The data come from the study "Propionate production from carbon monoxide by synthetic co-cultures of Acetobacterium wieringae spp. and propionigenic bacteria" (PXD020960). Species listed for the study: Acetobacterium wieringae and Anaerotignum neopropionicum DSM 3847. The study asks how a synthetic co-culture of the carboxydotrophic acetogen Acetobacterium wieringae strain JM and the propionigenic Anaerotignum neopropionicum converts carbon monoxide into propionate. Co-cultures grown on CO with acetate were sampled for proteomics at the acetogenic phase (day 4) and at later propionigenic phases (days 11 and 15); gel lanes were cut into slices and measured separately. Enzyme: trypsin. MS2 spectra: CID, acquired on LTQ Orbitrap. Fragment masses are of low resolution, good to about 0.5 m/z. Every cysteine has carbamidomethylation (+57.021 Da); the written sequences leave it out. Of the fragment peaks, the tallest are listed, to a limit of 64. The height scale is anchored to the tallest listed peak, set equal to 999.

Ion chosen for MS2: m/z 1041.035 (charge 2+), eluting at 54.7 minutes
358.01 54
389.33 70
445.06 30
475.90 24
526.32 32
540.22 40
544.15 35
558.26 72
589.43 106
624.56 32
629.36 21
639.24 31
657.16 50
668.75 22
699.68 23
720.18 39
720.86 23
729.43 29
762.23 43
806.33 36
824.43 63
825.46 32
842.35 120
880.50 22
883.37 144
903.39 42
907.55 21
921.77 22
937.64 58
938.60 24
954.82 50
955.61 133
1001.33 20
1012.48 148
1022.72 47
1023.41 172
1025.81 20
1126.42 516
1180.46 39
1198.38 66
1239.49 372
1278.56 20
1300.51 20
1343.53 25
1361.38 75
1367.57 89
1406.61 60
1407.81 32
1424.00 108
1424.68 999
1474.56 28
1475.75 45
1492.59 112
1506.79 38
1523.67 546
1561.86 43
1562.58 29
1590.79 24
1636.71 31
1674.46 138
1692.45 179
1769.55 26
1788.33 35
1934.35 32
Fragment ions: 389.33 = y3 +LEK; 589.43 = y5 +SI; 720.18 = y6 +M; 883.37 = y7 +Y; 1012.48 = y8 +E; 1126.42 = y9 +N; 1239.49 = y10 +I; 1367.57 = y11 +Q; 1424.68 = y12 +G; 1523.67 = y13 +V; 762.23 = y13²⁺; 1636.71 = y14 +I; 445.06 = b4; 558.26 = b5 +I; 657.16 = b6 +V; 842.35 = b8 +GQ; 955.61 = b9 +I; 1198.38 = b11 +NE; 1361.38 = b12 +Y; 1492.59 = b13 +M; 1692.45 = b15 +SI; 1406.61 = y12-H2O; 1506.79 = y13-NH3; 540.22 = b5-H2O; 639.24 = b6-H2O; 824.43 = b8-H2O; 1180.46 = b11-H2O; 1343.53 = b12-H2O; 1474.56 = b13-H2O; 1475.75 = b13-NH3; 1562.58 = b14-NH3; 1674.46 = b15-H2O; 629.36 = a6
Candidates:
1. LSDEIVGQINEYMSILEK 0.99
Mods: none
Elemental formula: C91H149N21O32S
Explained intensity: 79%
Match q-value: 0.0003
Residues whose order the peaks leave open: L1-E4, S14-I15, L16-K18